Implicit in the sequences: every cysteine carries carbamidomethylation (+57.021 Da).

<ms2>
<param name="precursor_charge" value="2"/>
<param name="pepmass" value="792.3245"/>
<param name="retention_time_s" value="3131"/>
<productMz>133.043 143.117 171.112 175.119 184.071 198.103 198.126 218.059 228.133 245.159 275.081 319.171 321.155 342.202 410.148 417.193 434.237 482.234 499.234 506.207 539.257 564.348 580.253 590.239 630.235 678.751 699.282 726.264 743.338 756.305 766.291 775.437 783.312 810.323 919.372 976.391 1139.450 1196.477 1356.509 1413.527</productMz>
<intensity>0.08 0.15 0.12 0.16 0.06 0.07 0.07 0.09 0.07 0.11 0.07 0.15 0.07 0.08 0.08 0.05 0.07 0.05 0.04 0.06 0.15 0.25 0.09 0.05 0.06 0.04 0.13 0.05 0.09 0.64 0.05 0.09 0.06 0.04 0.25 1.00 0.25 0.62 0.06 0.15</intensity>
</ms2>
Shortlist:
* GLGCGYGYGCGYGSR	confident
PTMs: only the fixed ones | Monoisotopic mass: 1582.6293 Da | Precursor error: +3.2 ppm | Share of listed intensity explained: 75% | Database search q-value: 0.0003 | Residues the ladder does not order: G1-L2, G13-S14
Assigned peaks:
  133.043 imm. C(cam)
  143.117 a2
  171.112 b2
  175.119 y1
  218.059 internal-GC
  228.133 b3
  275.081 internal-GCG
  319.171 y3
  482.234 y4
  539.257 y5
  590.239 b6-H2O
  678.751 y12++
  699.282 y6
  756.305 y7
  783.312 prec-H2O++
  810.323 b8-H2O
  919.372 y8
  976.391 y9
  1139.450 y10
  1196.477 y11
  1356.509 y12
  1413.527 y13

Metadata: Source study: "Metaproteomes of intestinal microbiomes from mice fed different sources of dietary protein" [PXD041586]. Conditions of this sample: strain: C57BL/6J; material: feces; treatment: 20% casein protein diet. Digestion enzyme: trypsin. Instrument and fragmentation method: Q Exactive HF, HCD.